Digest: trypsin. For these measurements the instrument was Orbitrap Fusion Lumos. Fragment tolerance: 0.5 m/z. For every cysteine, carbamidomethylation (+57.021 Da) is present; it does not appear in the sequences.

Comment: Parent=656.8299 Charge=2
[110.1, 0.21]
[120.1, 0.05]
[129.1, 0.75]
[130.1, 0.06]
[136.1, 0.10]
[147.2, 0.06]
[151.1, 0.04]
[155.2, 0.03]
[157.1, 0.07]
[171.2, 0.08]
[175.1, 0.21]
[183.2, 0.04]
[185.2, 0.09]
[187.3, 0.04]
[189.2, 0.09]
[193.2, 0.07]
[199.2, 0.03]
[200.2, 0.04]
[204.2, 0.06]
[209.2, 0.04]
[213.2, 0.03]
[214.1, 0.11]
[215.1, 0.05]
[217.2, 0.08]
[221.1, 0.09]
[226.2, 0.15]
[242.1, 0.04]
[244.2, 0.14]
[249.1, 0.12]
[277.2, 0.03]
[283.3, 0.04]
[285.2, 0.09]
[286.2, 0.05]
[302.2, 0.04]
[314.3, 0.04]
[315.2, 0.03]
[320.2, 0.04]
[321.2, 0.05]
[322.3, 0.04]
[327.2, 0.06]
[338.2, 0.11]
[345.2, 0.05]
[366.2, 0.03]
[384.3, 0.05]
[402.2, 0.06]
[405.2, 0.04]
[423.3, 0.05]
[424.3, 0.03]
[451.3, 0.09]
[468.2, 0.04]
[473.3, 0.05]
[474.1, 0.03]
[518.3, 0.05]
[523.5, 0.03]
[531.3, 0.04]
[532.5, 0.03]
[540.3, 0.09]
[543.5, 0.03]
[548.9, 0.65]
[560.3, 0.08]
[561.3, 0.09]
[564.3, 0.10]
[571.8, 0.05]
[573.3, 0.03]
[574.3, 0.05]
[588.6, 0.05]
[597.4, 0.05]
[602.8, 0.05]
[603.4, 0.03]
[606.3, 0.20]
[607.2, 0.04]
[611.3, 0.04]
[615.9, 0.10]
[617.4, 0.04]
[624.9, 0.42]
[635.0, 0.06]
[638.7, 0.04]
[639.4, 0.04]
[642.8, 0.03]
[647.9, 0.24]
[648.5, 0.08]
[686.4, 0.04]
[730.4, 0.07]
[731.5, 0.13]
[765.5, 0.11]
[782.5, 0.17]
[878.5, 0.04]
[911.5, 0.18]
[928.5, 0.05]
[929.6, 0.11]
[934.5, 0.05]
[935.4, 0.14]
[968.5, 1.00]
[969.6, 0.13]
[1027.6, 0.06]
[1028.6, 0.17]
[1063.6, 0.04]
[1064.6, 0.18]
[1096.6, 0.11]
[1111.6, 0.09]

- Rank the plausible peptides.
  TDKGEW(+31.99)LLYR
Match confidence: 0.90
Other candidates: none

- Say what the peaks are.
  175.1 -> y(1); 338.2 -> y(2); 451.3 -> y(3); 564.3 -> y(4); 782.5 -> y(5); 911.5 -> y(6); 968.5 -> y(7); 1096.6 -> y(8); 548.9 -> y(8)(2+); 606.3 -> y(9)(2+); 217.2 -> b(2); 345.2 -> b(3); 402.2 -> b(4); 531.3 -> b(5); 157.1 -> y(1)-H2O; 320.2 -> y(2)-H2O; 321.2 -> y(2)-NH3; 765.5 -> y(5)-NH3; 327.2 -> b(3)-H2O; 189.2 -> a(2); 647.9 -> precursor-H2O(2+); 136.1 -> immonium Y; 969.6 -> y(7)+i

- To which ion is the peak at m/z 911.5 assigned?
  At m/z 911.5 the ion is y(6), which denotes the last 6 residues (EWLLYR), charge 1+.